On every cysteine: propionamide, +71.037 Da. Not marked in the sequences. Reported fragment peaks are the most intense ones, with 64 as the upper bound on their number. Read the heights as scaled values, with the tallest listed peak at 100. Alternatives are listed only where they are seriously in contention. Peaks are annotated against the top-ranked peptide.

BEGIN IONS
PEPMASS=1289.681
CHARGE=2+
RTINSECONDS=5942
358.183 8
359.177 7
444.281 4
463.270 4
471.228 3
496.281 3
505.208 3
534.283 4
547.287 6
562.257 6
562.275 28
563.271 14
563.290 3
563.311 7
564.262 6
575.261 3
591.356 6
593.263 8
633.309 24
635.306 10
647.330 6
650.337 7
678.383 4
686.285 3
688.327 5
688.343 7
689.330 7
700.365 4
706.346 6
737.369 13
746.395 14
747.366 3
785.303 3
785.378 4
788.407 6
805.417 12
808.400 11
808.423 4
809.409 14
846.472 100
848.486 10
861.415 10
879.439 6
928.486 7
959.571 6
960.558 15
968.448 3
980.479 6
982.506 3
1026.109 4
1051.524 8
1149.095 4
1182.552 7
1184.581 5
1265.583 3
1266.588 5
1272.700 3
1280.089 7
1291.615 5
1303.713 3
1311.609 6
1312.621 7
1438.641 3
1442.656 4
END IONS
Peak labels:
mz,ion
444.28,y4
591.36,y5
678.38,y6
846.47,y8
959.57,y9
593.26,b5
706.35,b6
805.42,b7
928.49,y17-NH3++
575.26,b5-H2O
688.33,b6-H2O
689.33,b6-NH3
359.18,internal-NML
Suggested sequence: ESVNYLVSQQNMLLIPASFSPLK - 0.90
Modifications: none; Molecular formula: C117H188N28O35S; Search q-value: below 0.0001; From protein: Protein NipSnap homolog 3B (NIPSNAP3B, Q9BS92); Residues: 225-247; Neutral mass: 2577.347 Da; Order not fixed by the main ion series: E1-Y5, S8-L14, P16-A17, S20-K23

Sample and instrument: Sample: Homo sapiens. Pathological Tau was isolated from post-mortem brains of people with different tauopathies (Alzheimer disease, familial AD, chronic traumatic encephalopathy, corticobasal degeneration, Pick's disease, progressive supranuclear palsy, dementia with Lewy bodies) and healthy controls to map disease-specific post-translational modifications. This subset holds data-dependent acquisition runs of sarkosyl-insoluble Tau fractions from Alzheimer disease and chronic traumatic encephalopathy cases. Sample details: material: cerebral cortex; clinical group: Alzheimer disease; extract: sarkosyl-insoluble fraction. Proteins were digested with trypsin. Instrument for these spectra: timsTOF Pro.